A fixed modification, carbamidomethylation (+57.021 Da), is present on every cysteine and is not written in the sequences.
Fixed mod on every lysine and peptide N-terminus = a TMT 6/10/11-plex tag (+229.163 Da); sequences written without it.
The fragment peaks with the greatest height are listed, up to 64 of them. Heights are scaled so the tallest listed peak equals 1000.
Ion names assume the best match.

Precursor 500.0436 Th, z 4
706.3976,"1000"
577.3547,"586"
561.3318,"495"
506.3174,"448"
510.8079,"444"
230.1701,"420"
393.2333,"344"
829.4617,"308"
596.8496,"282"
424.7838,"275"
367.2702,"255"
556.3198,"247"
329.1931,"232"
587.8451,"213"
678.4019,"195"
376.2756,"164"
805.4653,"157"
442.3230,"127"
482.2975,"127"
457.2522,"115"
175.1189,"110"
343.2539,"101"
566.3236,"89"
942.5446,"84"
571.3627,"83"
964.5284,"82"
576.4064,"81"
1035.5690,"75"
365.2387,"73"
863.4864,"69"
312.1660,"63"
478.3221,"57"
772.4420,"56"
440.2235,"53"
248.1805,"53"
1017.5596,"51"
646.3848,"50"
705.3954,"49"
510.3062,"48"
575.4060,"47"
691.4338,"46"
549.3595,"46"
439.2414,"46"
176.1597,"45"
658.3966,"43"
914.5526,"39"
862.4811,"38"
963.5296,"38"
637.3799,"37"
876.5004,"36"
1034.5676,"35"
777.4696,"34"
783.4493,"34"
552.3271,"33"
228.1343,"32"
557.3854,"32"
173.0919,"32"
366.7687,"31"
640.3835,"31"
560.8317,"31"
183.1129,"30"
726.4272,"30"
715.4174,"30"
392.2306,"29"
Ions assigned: {"y1": 376.2756, "y2++": 367.2702, "y3++": 424.7838, "y4++": 482.2975, "y5++": 510.8079, "y6++": 561.3318, "y7++": 596.8496, "y8++": 646.3848, "b1": 393.2333, "b2": 506.3174, "b3": 577.3547, "b4": 706.3976, "b5": 805.4653, "b6": 876.5004, "b8": 1034.5676, "y6-H2O++": 552.3271, "y7-H2O++": 587.8451, "y8-H2O++": 637.3799, "a1": 365.2387, "a2": 478.3221, "a3": 549.3595, "a4": 678.4019, "a5": 777.4696, "int. AT": 173.0919, "tag ion": 230.1701}
Best hit: YLAEVATGDDKK
Match probability: 99%
Elemental formula: C81[13C]12H152N17[15N]3O27
Monoisotopic mass: 1996.1449 Da
Matched intensity: 67%
Cleavages seen: 11 of 11
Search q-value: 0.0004
Source protein: 14-3-3 protein sigma (SFN, P31947)
Location: 130-141
Organism: Homo sapiens
Observed mass: 1996.145 Da

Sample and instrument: Source species: Homo sapiens. The sample: material: lung tissue; clinical group: never-smoker lung adenocarcinoma without EGFR or ALK alteration; extract: tryptic peptides, high-pH reversed-phase fraction, global proteome; fraction: 20. The enzyme used for digestion was trypsin. For these measurements the instrument was Q Exactive and fragmentation was done by HCD.